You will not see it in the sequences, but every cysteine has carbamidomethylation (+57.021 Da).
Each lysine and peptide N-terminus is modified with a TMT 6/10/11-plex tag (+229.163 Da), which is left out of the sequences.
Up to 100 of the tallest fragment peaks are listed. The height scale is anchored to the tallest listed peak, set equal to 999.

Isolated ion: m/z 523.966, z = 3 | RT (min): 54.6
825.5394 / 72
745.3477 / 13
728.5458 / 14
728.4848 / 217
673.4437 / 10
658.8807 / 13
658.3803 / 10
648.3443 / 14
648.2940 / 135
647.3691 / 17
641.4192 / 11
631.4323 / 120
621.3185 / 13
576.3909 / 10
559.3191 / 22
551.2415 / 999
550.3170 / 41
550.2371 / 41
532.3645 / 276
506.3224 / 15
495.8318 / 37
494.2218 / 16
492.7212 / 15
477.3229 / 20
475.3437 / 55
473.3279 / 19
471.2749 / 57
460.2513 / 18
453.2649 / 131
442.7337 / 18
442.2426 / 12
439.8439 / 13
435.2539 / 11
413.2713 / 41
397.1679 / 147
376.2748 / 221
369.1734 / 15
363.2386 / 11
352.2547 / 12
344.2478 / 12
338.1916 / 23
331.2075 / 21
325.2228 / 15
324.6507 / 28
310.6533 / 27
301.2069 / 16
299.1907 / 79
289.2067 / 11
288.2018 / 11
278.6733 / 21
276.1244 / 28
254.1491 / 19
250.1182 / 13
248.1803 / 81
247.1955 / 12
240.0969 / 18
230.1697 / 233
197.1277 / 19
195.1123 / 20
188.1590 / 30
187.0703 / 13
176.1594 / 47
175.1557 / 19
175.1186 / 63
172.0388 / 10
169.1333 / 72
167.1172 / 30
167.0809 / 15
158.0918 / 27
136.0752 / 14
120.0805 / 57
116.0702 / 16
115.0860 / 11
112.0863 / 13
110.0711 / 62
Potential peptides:
1) S[+79.9663]PGPPPPVGVK	99%
Formula: C64[13C]8H119N14[15N]2O20P; Intensity explained: 70%; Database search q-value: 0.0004; Residues the ladder does not order: none
Identified fragments: 167.1172 -> PP-CO internal, 169.1333 -> PV-CO internal, 195.1123 -> PP internal, 197.1277 -> PV internal, 230.1697 -> tag ion, 254.1491 -> PVG internal, 369.1734 -> a1, 376.2748 -> y1, 397.1679 -> b1, 413.2713 -> y6++, 453.2649 -> b3-H3PO4, 475.3437 -> y2, 494.2218 -> b2, 532.3645 -> y3, 550.3170 -> b4-H3PO4, 551.2415 -> b3, 631.4323 -> y4, 647.3691 -> b5-H3PO4, 648.2940 -> b4, 728.4848 -> y5, 745.3477 -> b5, 825.5394 -> y6

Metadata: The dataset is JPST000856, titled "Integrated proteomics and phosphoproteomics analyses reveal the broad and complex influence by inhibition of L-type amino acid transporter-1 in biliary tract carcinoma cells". Sample: Homo sapiens. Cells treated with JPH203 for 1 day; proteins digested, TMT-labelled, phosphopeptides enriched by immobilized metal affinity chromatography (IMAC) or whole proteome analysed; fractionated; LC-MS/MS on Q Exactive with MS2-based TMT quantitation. Sample details: strain: KKU-213; material: biliary tract cancer cells; extract: IMAC phosphopeptide enrichment. The digest was prepared with trypsin. Instrument of acquisition: Q Exactive.